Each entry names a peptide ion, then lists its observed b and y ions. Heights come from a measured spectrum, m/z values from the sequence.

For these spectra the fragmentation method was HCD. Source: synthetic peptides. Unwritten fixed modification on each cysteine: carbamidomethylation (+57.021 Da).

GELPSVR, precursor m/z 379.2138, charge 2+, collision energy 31
175.119 8 y1
187.071 28 b2
229.640 25 y4++
274.187 2 y2
286.182 2 y5++
300.155 1 b3
361.219 11 y3
458.272 100 y4
571.356 20 y5

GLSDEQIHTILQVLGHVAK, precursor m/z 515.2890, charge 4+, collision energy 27
147.113 5 y1
171.113 32 b2
218.150 5 y2
256.153 2 y5++
258.145 4 b3
312.695 9 y6++
317.218 3 y3
362.229 5 y7++
426.259 5 y8++
454.277 3 y4
482.801 6 y9++
511.299 56 y5
519.647 2 y14+++
562.661 6 y15+++
601.004 13 y16+++
604.320 2 b11++
624.383 46 y6
630.014 100 y17+++
658.396 13 y12++
714.938 6 y13++
717.883 2 b13++
723.451 25 y7
778.967 8 y14++
843.489 15 y15++
851.510 14 y8
871.465 4 b16++
901.002 2 y16++
964.594 5 y9
1178.726 2 y11

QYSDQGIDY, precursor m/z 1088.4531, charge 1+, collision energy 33
182.081 18 y1
292.129 63 b2
297.108 53 y2
379.161 50 b3
410.192 11 y3
494.188 100 b4
595.272 13 y5
622.247 21 b5
679.268 26 b6
792.352 16 b7
907.379 18 b8

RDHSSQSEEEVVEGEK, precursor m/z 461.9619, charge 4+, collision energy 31
147.113 32 y1
205.101 1 b3++
248.617 2 b4++
272.135 4 b2
276.155 5 y2
281.148 10 y5++
292.133 3 b5++
330.682 3 y6++
333.177 43 y3
356.162 18 b6++
399.678 23 b7++
409.194 9 b3
462.219 100 y4
464.199 45 b8++
496.226 6 b4
528.721 65 b9++
561.288 70 y5
583.258 7 b5
593.242 67 b10++
642.776 4 b11++
660.356 16 y6
711.317 12 b6
789.399 5 y7
798.349 4 b7
918.441 1 y8
927.391 6 b8
1056.434 4 b9
1185.477 5 b10

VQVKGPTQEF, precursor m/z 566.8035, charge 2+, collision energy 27
166.086 34 y1
228.134 100 b2
295.129 10 y2
327.203 21 b3
355.713 2 b7++
419.743 12 b8++
423.187 4 y3
453.240 1 y8++
455.298 3 b4
484.264 23 b9++
517.269 6 y9++
621.288 4 y5
678.309 13 y6
710.420 10 b7
806.404 26 y7
838.478 22 b8
905.473 68 y8
967.521 12 b9
1033.531 4 y9

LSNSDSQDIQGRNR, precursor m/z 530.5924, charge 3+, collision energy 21
201.123 21 b2
315.166 2 b3
372.217 3 y6++
402.198 3 b4
493.760 1 y8++
517.225 2 b5
537.276 12 y9++
594.789 16 y10++
638.305 26 y11++
695.327 100 y12++
738.843 64 y13++

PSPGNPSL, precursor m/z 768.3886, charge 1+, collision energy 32
185.092 33 b2
219.134 6 y2
282.145 6 b3
316.187 56 y3
339.166 9 b4
430.230 10 y4
453.209 70 b5
487.251 2 y5
550.262 4 b6
584.304 100 y6
637.294 5 b7
671.336 8 y7

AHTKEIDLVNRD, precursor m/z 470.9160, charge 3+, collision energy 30
134.045 61 y1
209.103 47 b2
252.132 4 y4++
284.148 4 b5++
290.146 4 y2
308.674 4 y5++
310.151 9 b3
340.690 10 b6++
398.203 19 b7++
404.189 67 y3
438.246 5 b4
454.745 10 b8++
503.257 100 y4
551.299 7 y9++
567.289 16 b5
601.822 21 y10++
616.341 62 y5
670.352 5 y11++
680.373 8 b6
731.368 53 y6
795.400 22 b7
844.452 12 y7
908.484 4 b8
973.495 14 y8

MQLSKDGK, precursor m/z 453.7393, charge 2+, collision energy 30
147.113 21 y1
204.134 39 y2
260.106 56 b2
319.161 17 y3
324.190 2 y6++
373.190 6 b3
388.219 8 y7++
447.256 11 y4
460.222 2 b4
534.288 46 y5
647.372 100 y6
703.344 11 b6
760.366 3 b7
775.431 16 y7